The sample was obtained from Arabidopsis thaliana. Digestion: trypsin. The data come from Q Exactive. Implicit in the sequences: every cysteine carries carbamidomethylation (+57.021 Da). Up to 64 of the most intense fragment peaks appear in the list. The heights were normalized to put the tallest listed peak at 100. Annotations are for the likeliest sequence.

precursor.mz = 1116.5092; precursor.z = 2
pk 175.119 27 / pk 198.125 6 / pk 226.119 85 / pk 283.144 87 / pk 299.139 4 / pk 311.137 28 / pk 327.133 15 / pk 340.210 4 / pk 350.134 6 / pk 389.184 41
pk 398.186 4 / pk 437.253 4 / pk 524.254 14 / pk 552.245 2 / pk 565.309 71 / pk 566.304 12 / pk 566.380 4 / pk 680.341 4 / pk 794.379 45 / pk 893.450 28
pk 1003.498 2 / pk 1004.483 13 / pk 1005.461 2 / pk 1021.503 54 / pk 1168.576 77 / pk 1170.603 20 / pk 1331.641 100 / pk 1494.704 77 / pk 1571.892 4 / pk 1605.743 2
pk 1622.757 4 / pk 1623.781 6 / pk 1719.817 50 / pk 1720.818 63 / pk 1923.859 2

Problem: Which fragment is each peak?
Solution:
175.119  y1
437.253  y3
565.309  y4
680.341  y5
794.379  y6
893.450  y7
1021.503  y8
1168.576  y9
1331.641  y10
1494.704  y11
1622.757  y12
1719.817  y13
311.137  b2
1003.498  y8-H2O
1004.483  y8-NH3
1605.743  y12-NH3
283.144  a2
198.125  internal PQ-CO
226.119  internal PQ
299.139  internal YY-CO
327.133  internal YY
350.134  internal FSD
389.184  internal PQY
552.245  internal PQYY
1720.818  y13 isotope

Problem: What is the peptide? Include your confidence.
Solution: {"YFSDPQYYFQVNDQYVR": "confident, 99%"}

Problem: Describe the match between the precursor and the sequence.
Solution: The calculated value is m/z 1116.5053, and the resulting error is +3.5 ppm.

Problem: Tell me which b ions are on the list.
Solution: b2.

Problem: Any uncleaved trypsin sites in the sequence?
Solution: None were missed.

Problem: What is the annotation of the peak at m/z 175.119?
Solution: The peak at m/z 175.119 comes from y1, that is, the last residue (R), charge 1+.